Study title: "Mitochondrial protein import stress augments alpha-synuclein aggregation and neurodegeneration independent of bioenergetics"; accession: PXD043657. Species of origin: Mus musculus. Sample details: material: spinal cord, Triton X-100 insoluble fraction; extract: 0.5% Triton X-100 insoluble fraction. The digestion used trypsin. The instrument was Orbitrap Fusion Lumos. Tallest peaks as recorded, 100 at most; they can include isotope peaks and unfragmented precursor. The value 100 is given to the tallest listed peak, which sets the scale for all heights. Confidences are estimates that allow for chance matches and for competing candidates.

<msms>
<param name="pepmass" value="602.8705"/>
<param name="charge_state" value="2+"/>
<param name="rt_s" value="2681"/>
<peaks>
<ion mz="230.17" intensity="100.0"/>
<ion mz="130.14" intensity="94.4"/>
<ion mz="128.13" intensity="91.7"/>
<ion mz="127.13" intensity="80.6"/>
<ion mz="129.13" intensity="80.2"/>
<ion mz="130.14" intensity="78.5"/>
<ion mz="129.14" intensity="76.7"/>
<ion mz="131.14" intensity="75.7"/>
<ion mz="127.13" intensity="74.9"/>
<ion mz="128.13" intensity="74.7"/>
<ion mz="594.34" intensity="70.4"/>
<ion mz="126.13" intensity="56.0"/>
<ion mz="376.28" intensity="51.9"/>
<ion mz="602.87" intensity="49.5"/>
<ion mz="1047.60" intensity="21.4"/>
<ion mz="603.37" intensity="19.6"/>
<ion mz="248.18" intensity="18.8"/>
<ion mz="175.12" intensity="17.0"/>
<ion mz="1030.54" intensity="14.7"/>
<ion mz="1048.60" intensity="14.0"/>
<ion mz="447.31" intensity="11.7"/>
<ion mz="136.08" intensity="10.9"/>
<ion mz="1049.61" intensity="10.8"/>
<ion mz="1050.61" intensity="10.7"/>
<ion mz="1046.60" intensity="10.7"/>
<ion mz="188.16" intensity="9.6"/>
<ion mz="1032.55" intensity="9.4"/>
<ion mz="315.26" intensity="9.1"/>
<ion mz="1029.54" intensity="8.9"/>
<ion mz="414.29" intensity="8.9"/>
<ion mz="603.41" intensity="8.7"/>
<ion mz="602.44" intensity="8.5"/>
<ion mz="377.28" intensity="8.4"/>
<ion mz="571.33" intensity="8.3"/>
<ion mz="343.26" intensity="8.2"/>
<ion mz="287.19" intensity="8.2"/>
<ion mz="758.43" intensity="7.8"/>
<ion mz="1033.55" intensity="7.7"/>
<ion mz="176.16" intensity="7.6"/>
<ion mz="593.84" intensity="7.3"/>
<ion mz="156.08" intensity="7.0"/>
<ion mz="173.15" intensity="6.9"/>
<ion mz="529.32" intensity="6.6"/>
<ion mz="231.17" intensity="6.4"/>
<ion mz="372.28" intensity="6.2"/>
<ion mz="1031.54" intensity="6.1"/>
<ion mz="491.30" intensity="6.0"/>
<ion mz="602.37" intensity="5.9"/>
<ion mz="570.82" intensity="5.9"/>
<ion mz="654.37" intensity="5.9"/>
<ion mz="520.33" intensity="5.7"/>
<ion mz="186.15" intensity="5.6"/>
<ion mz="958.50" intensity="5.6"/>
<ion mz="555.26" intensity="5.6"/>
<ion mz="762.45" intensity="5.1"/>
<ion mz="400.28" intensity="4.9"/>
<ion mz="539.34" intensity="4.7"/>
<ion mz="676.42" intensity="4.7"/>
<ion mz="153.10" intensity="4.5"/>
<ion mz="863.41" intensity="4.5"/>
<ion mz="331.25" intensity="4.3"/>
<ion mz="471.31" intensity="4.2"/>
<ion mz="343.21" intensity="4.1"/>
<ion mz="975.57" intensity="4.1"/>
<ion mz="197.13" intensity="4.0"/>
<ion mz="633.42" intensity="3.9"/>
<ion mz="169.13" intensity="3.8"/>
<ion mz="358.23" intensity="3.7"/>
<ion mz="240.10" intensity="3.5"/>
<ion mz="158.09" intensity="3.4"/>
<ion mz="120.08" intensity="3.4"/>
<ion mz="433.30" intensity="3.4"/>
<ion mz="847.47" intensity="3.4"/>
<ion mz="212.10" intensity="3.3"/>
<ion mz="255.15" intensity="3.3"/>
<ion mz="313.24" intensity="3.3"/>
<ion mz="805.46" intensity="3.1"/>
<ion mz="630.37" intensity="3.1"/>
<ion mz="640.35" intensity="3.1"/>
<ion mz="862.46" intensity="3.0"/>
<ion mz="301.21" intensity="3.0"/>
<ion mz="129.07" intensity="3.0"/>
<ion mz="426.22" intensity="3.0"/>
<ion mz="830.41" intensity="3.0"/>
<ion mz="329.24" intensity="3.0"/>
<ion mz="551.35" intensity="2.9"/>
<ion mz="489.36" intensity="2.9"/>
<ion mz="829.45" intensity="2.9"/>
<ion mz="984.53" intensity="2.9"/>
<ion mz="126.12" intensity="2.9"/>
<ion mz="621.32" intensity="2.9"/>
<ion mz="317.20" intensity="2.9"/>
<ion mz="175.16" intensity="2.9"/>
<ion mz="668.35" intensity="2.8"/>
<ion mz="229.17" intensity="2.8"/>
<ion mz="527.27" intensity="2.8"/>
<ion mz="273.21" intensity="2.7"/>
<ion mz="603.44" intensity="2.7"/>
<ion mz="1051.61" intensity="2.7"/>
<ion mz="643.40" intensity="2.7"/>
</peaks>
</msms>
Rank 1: (+229.16)-GLETQAK(+229.16), probability 99%
PTMs: a TMT 6/10/11-plex tag on the N-terminus and a TMT 6/10/11-plex tag on K7 | Chemical formula: C47[13C]8H95N11[15N]2O16 | Mass error: +3.0 ppm | Matched intensity: 68% | Cleavages seen: 6 of 6
Peak identities:
m/z 126.12: tag reporter
m/z 126.13: tag reporter
m/z 127.13: tag reporter
m/z 127.13: tag reporter
m/z 128.13: tag reporter
m/z 128.13: tag reporter
m/z 129.13: tag reporter
m/z 129.14: tag reporter
m/z 130.14: tag reporter
m/z 130.14: tag reporter
m/z 131.14: tag reporter
m/z 230.17: cleaved tag
m/z 231.17: cleaved tag+i
m/z 287.19: b1
m/z 372.28: a2
m/z 376.28: y1
m/z 377.28: y1+i
m/z 400.28: b2
m/z 447.31: y2
m/z 529.32: b3
m/z 602.37: a4
m/z 602.87: precursor(2+)
m/z 603.37: precursor(2+)+i
m/z 630.37: b4
m/z 676.42: y4
m/z 758.43: b5
m/z 805.46: y5